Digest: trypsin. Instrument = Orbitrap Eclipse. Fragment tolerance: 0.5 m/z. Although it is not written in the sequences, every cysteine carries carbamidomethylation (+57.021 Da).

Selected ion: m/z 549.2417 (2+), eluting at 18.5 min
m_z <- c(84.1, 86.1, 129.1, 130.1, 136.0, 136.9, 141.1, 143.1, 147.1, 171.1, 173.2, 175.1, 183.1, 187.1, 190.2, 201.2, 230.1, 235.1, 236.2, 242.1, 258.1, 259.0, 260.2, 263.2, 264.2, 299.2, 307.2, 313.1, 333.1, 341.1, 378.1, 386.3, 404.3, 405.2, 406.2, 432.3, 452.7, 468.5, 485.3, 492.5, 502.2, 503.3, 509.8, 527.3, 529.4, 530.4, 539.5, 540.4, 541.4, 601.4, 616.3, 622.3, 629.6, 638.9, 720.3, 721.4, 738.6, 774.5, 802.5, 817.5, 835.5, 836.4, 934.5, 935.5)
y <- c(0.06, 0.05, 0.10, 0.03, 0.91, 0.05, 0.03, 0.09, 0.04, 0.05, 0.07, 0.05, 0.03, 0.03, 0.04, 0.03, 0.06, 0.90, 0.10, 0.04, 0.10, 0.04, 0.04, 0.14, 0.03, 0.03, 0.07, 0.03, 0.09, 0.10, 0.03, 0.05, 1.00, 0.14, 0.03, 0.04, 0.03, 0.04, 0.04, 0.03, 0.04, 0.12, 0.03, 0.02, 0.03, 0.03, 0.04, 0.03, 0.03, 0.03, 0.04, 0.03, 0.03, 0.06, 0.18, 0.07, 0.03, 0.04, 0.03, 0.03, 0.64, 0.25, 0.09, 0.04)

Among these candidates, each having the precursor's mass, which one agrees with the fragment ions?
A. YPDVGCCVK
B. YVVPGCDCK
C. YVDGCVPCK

C, namely YVDGCVPCK. The b and y ions that match come to 3 for A, 6 for B and 9 for C.

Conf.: almost certain
Identified fragments:
| m/z | ion |
|---|---|
| 129.1 | y1-H2O+ |
| 147.1 | y1+ |
| 235.1 | a2+ |
| 263.2 | b2+ |
| 307.2 | y2+ |
| 386.3 | y3-H2O+ |
| 404.3 | y3+ |
| 405.2 | y3+ M+1 |
| 485.3 | y4-H2O+ |
| 503.3 | y4+ |
| 720.3 | y6+ |
| 721.4 | y6+ M+1 |
| 817.5 | y7-H2O+ |
| 835.5 | y7+ |
| 836.4 | y7+ M+1 |
| 934.5 | y8+ |
| 935.5 | y8+ M+1 |